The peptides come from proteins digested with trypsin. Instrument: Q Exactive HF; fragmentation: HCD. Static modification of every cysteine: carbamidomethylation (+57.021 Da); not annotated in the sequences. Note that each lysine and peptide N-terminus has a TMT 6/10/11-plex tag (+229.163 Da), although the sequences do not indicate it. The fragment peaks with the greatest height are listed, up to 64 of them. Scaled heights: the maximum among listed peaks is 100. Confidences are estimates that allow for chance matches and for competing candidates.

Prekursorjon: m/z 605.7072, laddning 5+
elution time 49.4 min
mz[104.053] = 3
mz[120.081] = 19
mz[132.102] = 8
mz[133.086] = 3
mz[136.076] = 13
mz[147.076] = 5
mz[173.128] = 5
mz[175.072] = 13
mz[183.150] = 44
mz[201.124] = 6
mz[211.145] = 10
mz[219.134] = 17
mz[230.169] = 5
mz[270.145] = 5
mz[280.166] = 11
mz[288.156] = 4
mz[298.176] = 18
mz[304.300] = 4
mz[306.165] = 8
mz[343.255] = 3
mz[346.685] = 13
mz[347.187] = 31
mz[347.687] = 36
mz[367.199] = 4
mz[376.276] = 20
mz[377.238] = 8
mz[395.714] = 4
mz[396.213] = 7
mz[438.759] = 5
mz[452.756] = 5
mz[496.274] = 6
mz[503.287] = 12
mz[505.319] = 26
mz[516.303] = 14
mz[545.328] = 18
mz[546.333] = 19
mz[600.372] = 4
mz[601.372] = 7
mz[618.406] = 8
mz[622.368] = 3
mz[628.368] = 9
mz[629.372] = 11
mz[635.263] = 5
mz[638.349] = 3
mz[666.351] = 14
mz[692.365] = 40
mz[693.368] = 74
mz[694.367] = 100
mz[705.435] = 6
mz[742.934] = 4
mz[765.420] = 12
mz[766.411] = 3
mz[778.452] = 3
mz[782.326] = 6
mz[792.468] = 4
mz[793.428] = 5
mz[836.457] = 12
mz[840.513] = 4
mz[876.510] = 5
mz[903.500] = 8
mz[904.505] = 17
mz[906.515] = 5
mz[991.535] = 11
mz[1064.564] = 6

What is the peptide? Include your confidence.
LCYVALDFEQEM[Oxidation]ATAASSSSLEK [0.99]

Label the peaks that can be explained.
| m/z | ion |
|---|---|
| 376.276 | y1 +K |
| 505.319 | y2 +E |
| 618.406 | y3 +L |
| 705.435 | y4 +S |
| 792.468 | y5 +S |
| 343.255 | b1 +L |
| 503.287 | b2 +C |
| 666.351 | b3 +Y |
| 765.420 | b4 +V |
| 836.457 | b5 +A |
| 1064.564 | b7 +LD |
| 601.372 | y3-NH3 |
| 638.349 | a3 |
| 270.145 | internal SSL-H2O |
| 288.156 | internal SSL |
| 104.053 | immonium M |
| 120.081 | immonium F |
| 136.076 | immonium Y |
| 230.169 | intact tag |

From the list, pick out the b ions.
b1, b2, b3, b4, b5 and b7.